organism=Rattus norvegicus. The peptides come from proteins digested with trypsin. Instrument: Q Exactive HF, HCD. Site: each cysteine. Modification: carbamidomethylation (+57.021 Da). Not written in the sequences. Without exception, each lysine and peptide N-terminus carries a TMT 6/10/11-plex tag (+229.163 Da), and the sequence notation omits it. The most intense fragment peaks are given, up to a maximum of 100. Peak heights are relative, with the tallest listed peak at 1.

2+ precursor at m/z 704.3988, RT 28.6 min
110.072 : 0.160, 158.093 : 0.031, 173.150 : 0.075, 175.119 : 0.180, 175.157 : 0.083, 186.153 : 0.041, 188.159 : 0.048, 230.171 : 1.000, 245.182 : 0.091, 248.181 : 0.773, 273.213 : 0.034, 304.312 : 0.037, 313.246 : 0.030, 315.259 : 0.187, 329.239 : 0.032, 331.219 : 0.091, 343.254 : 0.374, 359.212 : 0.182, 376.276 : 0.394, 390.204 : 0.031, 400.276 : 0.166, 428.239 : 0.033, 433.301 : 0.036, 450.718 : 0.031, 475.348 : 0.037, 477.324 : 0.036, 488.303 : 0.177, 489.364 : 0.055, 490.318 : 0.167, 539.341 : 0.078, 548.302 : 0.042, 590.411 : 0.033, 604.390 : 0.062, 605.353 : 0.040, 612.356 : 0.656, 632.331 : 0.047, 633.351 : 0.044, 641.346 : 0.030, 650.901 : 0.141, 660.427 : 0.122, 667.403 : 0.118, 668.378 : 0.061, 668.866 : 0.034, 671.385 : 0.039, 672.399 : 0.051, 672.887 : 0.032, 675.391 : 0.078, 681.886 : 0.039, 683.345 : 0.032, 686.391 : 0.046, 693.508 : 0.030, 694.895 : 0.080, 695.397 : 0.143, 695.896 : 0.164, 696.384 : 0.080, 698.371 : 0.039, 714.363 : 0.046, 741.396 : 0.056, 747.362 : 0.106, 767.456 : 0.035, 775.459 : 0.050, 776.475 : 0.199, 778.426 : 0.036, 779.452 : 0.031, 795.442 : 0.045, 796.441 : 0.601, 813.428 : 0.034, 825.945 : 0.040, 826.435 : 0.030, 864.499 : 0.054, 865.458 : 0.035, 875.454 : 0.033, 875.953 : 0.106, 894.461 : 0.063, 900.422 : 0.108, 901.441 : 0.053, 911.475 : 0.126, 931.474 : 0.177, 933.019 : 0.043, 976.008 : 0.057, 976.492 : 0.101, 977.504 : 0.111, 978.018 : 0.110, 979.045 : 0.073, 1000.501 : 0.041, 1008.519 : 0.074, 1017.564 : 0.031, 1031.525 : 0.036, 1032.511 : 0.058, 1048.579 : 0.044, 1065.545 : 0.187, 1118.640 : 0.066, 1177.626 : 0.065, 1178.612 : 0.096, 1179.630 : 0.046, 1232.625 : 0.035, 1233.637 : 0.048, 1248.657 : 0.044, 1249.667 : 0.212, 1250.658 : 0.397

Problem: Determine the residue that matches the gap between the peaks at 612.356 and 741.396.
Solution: The gap amounts to 129.040; the matching residue is glutamate (E) at residue mass 129.043.

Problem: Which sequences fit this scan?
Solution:
1) LGPN[Deamidated]EQYK [99%]

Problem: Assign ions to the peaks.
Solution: y1 = 376.28 | y2 = 539.34 | y3 = 667.40 | y4 = 796.44 | y5 = 911.48 | y6 = 1008.52 | y7 = 1065.55 | b1 = 343.25 | b2 = 400.28 | b4 = 612.36 | b5 = 741.40 | b7 = 1032.51 | y4-H2O = 778.43 | a1 = 315.26 | precursor-H2O²⁺ = 695.40 | tag ion = 230.17 | precursor-H2O²⁺ M+1 = 695.90

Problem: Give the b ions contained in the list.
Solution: b1, b2, b4, b5 and b7.

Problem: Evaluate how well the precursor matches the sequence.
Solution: Theoretical m/z 704.3978; mass error +1.4 ppm.

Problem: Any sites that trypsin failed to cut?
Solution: It has none.